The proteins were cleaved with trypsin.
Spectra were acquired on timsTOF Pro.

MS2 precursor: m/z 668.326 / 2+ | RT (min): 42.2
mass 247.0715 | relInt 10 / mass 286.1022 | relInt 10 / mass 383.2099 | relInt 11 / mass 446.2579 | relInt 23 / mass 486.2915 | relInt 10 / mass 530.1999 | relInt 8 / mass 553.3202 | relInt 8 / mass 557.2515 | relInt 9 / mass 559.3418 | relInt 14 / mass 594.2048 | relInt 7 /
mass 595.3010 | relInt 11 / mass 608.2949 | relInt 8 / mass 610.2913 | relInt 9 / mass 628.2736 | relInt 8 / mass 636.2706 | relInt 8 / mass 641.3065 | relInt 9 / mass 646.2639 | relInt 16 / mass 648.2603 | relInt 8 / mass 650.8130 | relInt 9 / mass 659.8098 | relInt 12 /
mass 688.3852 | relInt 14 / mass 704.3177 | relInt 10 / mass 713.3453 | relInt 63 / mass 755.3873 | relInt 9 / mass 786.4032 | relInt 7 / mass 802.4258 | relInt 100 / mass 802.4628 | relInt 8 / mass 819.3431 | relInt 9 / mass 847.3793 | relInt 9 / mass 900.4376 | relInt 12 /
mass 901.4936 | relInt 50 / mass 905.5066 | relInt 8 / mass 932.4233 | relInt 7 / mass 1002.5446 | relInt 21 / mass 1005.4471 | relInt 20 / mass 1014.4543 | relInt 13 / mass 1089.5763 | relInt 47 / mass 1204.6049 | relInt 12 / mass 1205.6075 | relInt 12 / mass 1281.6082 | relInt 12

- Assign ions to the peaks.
  247.0715: b2
446.2579: y4
559.3418: y5
648.2603: b6
659.8098: precursor-NH3(2+)
688.3852: y6
802.4258: y7
901.4936: y8
1002.5446: y9
1089.5763: y10
1204.6049: y11
1205.6075: y11+i

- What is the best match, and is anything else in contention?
  MDSTVNEIEAVK
Assignment confidence: high, 99%
Runners-up: nothing close

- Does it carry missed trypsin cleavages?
  No, none.

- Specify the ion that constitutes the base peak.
  That's y7 at m/z 802.4258, in other words the last 7 residues (NEIEAVK), charge 1+.